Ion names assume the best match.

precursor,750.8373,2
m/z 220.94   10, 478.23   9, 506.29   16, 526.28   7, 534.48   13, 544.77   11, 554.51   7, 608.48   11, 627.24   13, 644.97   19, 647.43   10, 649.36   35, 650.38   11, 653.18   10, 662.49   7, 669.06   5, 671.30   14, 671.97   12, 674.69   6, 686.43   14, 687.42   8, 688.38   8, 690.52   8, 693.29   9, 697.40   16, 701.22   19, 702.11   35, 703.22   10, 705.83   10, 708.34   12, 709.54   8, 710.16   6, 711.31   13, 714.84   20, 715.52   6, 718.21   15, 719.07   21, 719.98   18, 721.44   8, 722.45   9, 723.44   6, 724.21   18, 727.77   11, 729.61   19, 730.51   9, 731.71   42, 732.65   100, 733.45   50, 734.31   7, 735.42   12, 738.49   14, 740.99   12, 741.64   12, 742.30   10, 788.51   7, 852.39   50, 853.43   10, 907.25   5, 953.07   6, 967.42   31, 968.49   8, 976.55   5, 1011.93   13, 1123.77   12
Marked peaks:
* 526.28 = y4
* 627.24 = y5
* 852.39 = y7
* 967.42 = y8
* 649.36 = b6
* 506.29 = a5
* 650.38 = b6 isotope
* 853.43 = y7 isotope
* 968.49 = y8 isotope
Rank 1: TFEGVDPQTTSM[Dioxidation]R (prob. 35%) / something unlisted (prob. 65%)
Observed mass: 1499.660 Da

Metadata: Sample details: organism: Homo sapiens; material: carotid artery tissue extracellular vesicles. Digestion: trypsin. Instrument: Orbitrap Fusion Lumos; fragmentation: CID. Low-resolution MS/MS; allow 0.5 m/z on fragment masses.